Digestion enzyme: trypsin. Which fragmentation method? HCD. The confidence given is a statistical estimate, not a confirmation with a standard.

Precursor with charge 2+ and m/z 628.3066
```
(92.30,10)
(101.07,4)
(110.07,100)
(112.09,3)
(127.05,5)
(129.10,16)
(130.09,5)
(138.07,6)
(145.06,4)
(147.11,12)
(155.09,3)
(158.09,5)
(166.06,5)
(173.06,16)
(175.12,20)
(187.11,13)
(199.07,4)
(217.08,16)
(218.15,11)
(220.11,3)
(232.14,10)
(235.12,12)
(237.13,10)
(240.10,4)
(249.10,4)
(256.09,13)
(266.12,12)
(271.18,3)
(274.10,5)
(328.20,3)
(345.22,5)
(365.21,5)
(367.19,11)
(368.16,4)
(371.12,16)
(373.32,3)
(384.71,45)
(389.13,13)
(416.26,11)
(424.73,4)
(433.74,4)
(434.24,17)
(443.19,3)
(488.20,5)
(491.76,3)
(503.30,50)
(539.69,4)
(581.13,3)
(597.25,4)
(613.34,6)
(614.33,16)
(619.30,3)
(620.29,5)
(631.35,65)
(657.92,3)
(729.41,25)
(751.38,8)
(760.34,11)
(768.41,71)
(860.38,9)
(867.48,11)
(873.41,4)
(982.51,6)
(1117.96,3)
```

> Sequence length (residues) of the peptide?
12 residues.

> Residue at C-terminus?
Arginine, i.e. R.

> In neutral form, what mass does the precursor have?
Neutral mass: 1254.599 Da; formula: (m/z − 1.00728) × 2.

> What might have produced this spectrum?
GDTDVHQSALGR
Match confidence: secure, 99%

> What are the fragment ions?
101.07 Imm-Q; 110.07 Imm-H; 112.09 Imm-R-NH3; 145.06 a2; 158.09 y1-NH3; 173.06 b2; 175.12 y1; 199.07 int(DT-H2O); 217.08 int(DT); 232.14 y2; 237.13 int(VH); 256.09 b3-H2O; 266.12 int(HQ); 274.10 b3; 328.20 y3-NH3; 345.22 y3; 368.16 b7-H2O++; 371.12 b4-H2O; 384.71 y7++; 389.13 b4; 416.26 y4; 434.24 y8++; 488.20 b5; 491.76 y9++; 503.30 y5; 613.34 y6-H2O; 614.33 y6-NH3; 619.30 prec-H2O++; 631.35 y6; 751.38 y7-NH3; 768.41 y7; 867.48 y8; 982.51 y9

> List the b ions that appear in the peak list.
b2, b3, b4 and b5.

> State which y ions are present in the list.
y1, y2, y3, y4, y5, y6, y7, y8 and y9.

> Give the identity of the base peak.
That's Imm-H at m/z 110.07, in other words the immonium ion of histidine.

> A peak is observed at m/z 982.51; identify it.
That's y9 at m/z 982.51, in other words the last 9 residues (DVHQSALGR), charge 1+.